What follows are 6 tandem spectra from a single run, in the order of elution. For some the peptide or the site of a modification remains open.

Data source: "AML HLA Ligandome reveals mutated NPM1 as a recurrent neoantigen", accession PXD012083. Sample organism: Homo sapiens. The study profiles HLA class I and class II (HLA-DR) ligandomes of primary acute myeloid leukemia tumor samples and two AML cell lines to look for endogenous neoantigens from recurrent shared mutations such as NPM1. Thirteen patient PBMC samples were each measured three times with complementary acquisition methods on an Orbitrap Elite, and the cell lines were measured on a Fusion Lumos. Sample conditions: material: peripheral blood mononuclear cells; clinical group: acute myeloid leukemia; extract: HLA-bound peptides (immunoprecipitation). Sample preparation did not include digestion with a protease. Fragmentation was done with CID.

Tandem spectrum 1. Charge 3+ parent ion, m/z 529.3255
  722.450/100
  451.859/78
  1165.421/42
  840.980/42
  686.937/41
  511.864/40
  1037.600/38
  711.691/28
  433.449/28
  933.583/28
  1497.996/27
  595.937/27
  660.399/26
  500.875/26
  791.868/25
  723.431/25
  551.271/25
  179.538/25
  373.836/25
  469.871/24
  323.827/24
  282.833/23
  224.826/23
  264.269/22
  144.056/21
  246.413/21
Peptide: not identified
Neutral mass: 1584.955 Da

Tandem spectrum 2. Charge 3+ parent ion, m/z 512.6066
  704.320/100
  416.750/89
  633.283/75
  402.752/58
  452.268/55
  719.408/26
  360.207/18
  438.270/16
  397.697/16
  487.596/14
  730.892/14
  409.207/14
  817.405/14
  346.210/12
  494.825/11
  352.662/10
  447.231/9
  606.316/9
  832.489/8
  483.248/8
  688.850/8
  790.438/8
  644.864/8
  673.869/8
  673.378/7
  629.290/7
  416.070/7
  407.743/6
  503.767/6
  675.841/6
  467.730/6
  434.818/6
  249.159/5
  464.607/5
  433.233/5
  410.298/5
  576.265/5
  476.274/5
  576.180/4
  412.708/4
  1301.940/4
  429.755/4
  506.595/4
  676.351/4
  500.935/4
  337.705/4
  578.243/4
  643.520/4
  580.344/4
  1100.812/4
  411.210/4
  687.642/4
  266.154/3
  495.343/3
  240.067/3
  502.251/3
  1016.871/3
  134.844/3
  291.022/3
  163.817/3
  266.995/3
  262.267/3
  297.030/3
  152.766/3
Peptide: GKKEYLIAGKAEGDG 0.99
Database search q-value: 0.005; Source protein: Metalloproteinase inhibitor 2 (TIMP2, P16035); Neutral mass: 1534.798 Da
Marked peaks: 352.662 is y8(2+), 360.207 is b6(2+), 407.743 is b7-18(2+), 409.207 is y9(2+), 416.750 is b7(2+), 452.268 is b8(2+), 506.595 is prec-18(3+), 576.265 is y6, 580.344 is b11(2+), 606.316 is b5, 633.283 is y7, 644.864 is b12(2+), 673.378 is b13(2+), 675.841 is y13(2+), 704.320 is y8, 719.408 is b6, 730.892 is b14(2+), 817.405 is y9, 832.489 is b7

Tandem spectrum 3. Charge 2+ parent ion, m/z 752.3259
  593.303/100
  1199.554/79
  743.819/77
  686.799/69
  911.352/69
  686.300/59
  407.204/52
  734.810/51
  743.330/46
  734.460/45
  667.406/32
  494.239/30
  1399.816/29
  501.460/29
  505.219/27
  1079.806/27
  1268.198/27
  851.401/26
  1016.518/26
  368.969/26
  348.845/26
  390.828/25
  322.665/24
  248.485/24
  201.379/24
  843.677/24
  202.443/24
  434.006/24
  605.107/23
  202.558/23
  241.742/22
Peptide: SYRSVGGSGGGSFGDN 0.90
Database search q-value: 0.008; Source protein: Prelamin-A/C (LMNA, P02545); Neutral mass: 1502.637 Da
Marked peaks: 407.204 is b3, 494.239 is b4, 593.303 is b5, 686.300 is b15(2+), 686.799 is b15(2+) iso1, 743.330 is prec-18(2+), 743.819 is prec-17(2+), 851.401 is b9, 911.352 is y11, 1199.554 is b13

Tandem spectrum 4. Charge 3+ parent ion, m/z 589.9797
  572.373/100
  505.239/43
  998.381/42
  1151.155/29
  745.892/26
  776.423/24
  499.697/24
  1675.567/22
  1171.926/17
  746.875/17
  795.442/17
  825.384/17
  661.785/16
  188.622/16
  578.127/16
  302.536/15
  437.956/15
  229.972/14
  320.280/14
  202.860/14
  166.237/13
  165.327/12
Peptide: unidentified
Neutral mass: 1766.917 Da

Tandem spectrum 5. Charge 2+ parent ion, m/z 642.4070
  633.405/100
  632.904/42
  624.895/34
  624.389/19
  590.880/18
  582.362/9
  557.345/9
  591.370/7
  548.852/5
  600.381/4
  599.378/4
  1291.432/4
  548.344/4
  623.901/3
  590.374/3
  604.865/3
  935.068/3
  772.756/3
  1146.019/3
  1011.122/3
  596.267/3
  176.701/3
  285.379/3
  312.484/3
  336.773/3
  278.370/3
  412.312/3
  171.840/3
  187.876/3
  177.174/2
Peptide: unknown
Neutral mass: 1282.799 Da

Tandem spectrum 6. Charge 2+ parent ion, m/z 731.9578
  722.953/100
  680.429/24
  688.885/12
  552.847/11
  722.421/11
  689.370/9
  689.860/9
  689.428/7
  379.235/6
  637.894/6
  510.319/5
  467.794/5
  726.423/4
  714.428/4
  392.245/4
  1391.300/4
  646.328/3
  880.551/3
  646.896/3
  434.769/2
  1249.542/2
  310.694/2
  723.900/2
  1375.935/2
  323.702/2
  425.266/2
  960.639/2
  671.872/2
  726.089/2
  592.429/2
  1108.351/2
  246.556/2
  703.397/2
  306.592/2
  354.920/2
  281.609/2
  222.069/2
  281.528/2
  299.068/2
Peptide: not identified
Neutral mass: 1461.901 Da